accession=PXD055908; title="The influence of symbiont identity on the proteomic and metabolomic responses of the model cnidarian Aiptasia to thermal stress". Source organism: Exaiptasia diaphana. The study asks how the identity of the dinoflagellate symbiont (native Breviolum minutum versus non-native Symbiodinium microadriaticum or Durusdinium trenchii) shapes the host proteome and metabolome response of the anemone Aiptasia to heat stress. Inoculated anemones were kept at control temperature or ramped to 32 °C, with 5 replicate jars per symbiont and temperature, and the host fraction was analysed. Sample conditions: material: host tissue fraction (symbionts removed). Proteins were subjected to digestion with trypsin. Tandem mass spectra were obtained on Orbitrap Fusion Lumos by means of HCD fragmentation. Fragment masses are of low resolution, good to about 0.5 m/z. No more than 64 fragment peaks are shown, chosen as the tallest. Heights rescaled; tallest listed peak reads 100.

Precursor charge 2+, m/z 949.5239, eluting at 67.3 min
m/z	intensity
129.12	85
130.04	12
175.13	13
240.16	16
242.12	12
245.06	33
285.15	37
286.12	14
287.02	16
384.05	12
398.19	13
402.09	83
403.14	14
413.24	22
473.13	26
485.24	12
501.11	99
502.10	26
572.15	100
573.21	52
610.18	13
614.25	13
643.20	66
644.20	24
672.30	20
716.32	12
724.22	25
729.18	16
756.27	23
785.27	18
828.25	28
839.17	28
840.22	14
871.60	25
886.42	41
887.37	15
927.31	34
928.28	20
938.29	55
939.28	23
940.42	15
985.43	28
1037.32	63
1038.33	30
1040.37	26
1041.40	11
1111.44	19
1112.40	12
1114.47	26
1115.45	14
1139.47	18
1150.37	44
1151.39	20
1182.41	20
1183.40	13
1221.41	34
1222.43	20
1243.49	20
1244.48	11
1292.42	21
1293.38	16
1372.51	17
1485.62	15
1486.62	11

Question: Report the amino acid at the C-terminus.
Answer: Arginine, written R.

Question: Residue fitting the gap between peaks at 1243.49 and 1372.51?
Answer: They sit 129.02 apart, and that matches glutamate (E) (residue mass 129.04).

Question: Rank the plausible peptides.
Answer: (+57.02)-VKQLEEEVTLVGNNLR [85%]

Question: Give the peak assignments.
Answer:
  129.12 a1
  175.13 y1
  285.15 b2
  402.09 y3
  403.14 y3 M+1
  413.24 b3
  573.21 y5
  672.30 y6
  756.27 a6
  785.27 y7
  871.60 y15²⁺
  886.42 y8
  887.37 y8 M+1
  985.43 y9
  1114.47 y10
  1115.45 y10 M+1
  1243.49 y11
  1244.48 y11 M+1
  1372.51 y12
  1485.62 y13
  1486.62 y13 M+1